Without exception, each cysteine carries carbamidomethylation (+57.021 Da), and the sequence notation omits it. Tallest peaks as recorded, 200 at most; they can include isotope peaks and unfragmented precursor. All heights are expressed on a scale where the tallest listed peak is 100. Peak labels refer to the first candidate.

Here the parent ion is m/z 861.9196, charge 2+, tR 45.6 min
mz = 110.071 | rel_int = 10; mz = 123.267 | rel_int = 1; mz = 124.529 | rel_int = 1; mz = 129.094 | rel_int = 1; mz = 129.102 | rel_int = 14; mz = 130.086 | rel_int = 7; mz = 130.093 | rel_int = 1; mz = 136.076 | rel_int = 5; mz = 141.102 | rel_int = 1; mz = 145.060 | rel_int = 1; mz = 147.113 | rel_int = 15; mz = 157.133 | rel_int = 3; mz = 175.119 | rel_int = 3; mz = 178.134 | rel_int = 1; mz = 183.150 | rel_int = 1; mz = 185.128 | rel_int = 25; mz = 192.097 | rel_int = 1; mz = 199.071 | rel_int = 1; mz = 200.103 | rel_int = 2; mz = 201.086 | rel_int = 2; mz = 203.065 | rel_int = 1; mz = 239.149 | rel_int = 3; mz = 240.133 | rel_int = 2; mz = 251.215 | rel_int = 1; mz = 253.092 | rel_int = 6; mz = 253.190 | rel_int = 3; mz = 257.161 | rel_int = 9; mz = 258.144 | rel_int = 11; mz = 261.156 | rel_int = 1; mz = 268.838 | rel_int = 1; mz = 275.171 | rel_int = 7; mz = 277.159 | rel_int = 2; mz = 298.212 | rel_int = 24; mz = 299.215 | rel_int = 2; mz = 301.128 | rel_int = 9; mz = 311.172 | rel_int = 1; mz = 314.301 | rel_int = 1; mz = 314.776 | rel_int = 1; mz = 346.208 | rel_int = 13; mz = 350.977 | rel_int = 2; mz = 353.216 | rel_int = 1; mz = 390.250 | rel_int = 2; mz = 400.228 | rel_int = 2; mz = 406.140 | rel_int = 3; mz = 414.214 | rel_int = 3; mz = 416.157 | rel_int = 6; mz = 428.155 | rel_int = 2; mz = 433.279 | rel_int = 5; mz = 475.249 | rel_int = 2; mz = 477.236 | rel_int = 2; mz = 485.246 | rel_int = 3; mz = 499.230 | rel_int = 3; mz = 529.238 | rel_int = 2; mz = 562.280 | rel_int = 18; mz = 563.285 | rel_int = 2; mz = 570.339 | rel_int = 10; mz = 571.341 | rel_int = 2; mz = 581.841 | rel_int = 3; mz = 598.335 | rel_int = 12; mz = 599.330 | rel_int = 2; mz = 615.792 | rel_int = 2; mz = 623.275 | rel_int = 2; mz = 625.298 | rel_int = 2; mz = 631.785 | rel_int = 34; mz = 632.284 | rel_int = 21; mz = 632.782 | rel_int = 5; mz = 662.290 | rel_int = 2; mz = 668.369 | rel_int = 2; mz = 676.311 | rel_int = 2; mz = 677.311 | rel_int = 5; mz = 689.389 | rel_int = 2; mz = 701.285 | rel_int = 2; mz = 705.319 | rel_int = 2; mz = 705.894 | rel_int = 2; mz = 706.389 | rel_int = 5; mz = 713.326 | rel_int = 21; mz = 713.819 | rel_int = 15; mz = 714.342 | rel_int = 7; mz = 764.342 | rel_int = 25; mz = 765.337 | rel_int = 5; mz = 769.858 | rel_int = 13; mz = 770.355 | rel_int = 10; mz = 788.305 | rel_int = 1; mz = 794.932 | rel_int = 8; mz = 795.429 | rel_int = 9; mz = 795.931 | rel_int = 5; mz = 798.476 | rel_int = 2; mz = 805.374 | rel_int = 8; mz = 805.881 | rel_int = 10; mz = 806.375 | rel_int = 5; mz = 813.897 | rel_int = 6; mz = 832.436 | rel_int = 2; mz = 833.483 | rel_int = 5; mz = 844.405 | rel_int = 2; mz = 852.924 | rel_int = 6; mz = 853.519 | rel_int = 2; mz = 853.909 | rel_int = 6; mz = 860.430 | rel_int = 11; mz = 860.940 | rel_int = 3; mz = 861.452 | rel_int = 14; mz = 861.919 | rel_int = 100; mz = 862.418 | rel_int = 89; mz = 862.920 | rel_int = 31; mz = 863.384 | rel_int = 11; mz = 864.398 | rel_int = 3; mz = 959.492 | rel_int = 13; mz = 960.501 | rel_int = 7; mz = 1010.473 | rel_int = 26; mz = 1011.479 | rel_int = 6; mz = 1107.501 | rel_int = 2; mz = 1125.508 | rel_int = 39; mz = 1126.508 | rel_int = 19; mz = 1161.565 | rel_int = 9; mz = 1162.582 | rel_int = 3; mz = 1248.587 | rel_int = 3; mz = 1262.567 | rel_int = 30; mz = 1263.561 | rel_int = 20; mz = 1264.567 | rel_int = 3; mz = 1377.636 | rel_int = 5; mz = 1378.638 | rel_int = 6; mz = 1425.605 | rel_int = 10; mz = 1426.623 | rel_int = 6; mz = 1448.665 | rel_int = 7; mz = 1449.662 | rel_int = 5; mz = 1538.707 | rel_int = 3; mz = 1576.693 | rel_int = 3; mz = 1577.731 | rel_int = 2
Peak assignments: 110.071 [H immonium]; 129.102 [y1-H2O]; 130.086 [y1-NH3]; 136.076 [Y immonium]; 147.113 [y1]; 157.133 [a2]; 185.128 [b2]; 200.103 [internal AQ]; 201.086 [internal EA]; 203.065 [internal SD]; 253.092 [internal HD]; 257.161 [y2-H2O]; 258.144 [y2-NH3]; 275.171 [y2]; 298.212 [b3]; 299.215 [b3 isotope]; 301.128 [internal YH]; 346.208 [y3]; 414.214 [internal LYH]; 416.157 [internal YHD]; 475.249 [y4]; 485.246 [internal ALYH]; 499.230 [internal HDFV]; 529.238 [internal LYHD]; 562.280 [y5]; 563.285 [y5 isotope]; 570.339 [a5]; 571.341 [a5 isotope]; 598.335 [b5]; 615.792 [b11-H2O++]; 623.275 [y11-NH3++]; 631.785 [y11++]; 632.284 [y11++ isotope]; 632.782 [y11++ 2nd isotope]; 677.311 [y6]; 713.326 [y12++]; 764.342 [y7]; 769.858 [y13++]; 770.355 [y13++ isotope]; 805.374 [y14++]; 805.881 [y14++ isotope]; 806.375 [y14++ 2nd isotope]; 852.924 [precursor-H2O++]; 861.919 [precursor++]; 862.418 [precursor++ isotope]; 862.920 [precursor++ 2nd isotope]; 959.492 [b8]; 960.501 [b8 isotope]; 1010.473 [y9]; 1011.479 [y9 isotope]; 1107.501 [y10-H2O]; 1125.508 [y10]; 1126.508 [y10 isotope]; 1161.565 [b10]; 1248.587 [b11]; 1262.567 [y11]; 1263.561 [y11 isotope]; 1264.567 [y11 2nd isotope]; 1377.636 [b12]; 1378.638 [b12 isotope]; 1448.665 [b13]; 1449.662 [b13 isotope]; 1538.707 [y13]
Ranked matches:
1. IALYHDFVSDSEAQK (confidence 0.99)
Formula: C77H115N19O26 | Calculated monoisotopic mass: 1721.8261 Da | Bond coverage: 13 of 14 | Protein match: Prolyl 4-hydroxylase subunit alpha-3 (P4HA3, Q7Z4N8) | Protein positions: 348-362 | Taxon: Homo sapiens | Residues whose order the peaks leave open: F7-V8

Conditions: Sampled organism(s): Homo sapiens. Fragmentation mode: HCD.